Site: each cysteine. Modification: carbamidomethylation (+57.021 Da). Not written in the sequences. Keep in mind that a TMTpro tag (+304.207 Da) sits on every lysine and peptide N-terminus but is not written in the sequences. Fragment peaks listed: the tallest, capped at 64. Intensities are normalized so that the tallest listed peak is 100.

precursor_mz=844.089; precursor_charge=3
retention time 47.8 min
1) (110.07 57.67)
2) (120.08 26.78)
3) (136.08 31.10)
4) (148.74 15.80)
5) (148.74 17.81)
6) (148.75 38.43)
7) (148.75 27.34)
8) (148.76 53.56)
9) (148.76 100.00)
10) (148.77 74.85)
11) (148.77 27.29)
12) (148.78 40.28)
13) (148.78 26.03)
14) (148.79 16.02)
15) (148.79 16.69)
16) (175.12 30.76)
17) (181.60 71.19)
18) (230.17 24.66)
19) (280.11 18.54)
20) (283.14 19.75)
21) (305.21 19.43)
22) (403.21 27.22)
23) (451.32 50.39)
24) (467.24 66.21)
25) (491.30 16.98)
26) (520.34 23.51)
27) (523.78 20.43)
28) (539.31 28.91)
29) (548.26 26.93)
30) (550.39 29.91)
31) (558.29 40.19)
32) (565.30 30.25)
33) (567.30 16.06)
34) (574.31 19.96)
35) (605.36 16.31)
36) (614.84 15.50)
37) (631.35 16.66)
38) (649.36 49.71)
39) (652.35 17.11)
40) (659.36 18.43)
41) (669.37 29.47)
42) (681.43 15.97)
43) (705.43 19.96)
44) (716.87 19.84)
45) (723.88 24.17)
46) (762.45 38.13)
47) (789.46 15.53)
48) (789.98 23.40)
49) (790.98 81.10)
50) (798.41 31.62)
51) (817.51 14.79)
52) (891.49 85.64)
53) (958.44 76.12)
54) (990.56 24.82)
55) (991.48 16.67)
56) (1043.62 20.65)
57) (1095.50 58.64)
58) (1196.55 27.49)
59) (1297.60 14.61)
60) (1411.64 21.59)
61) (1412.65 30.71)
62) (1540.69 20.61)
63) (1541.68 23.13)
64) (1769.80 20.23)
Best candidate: WGTIEVENTTHCEFAYLR (almost certain, 99%)
Elemental formula: C107[13C]7H169N27[15N]2O34S; Protein match: Septin-9 (Septin9, Q80UG5); Taxon: Mus musculus
Fragment annotation:
mz,ion
110.07,immonium H
120.08,immonium F
136.08,immonium Y
175.12,y(1)
305.21,intact tag
491.30,b(1)
548.26,y(8)^2
631.35,b(3)-H2O
649.36,b(3)
652.35,y(5)-NH3
669.37,y(5)
762.45,b(4)
798.41,y(6)
891.49,b(5)
958.44,y(7)
990.56,b(6)
1095.50,y(8)
1196.55,y(9)
1297.60,y(10)
1411.64,y(11)
1412.65,y(11) iso1
1540.69,y(12)
1541.68,y(12) iso1

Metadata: Sample species: Mus musculus. Proteolysis: trypsin. MS2 spectra: HCD, acquired on Orbitrap Eclipse.